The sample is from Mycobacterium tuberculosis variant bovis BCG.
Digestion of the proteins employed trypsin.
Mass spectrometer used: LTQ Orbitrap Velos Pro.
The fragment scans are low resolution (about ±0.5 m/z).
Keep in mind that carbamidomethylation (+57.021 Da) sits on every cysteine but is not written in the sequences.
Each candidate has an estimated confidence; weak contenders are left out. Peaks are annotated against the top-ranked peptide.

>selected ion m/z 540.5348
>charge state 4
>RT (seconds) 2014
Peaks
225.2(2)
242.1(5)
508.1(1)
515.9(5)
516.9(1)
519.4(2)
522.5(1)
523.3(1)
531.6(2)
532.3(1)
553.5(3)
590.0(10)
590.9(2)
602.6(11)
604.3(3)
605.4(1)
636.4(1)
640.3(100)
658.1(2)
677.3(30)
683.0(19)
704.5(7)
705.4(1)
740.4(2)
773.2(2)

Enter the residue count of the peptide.
Residues: 19.

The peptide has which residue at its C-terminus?
Arginine (R).

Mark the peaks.
y5+ 604.3; y10++ 590.0; y13++ 704.5; y14++ 773.2; y15+++ 553.5; y16+++ 602.6; y17+++ 640.3; y18+++ 683.0; b2+ 242.1; y5+ 13C 605.4

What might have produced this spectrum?
- IQLFLHGGDFGVRDPQFGR (high)

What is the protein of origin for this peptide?
UPF0182 protein Rv3193c (Rv3193c, P9WFL3), residues 137 to 155.